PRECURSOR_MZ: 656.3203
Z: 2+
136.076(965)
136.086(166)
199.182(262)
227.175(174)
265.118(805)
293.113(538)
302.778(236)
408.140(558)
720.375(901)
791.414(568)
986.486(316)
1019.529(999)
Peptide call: YEDLAPC[Methylthio]ITLK
Est. probability: 0.90
Modifications: methylthio (MMTS) blocking on C7
Elemental formula: C58H94N12O18S2
Mass error: +0.8 ppm
Explained intensity: 82%
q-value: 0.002
Species: Homo sapiens
Observed mass: 1310.626 Da
Order not fixed by the main ion series: Y1-E2, P6-K11
Ions assigned: Y immonium (136.08), a(2)+ (265.12), b(2)+ (293.11), b(3)+ (408.14), y(6)+ (720.38), y(7)+ (791.41), y(9)+ (1019.53)

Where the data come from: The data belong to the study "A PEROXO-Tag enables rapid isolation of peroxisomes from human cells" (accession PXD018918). This sample is of Homo sapiens origin. Recorded for this sample: strain: HEK293T; material: whole-cell lysate; extract: none (whole-cell digest); pool: Control-PEROXO and HA-PEROXO cells combined, high pH fractionated. Proteins were digested with trypsin. MS instrument: Q Exactive HF-X.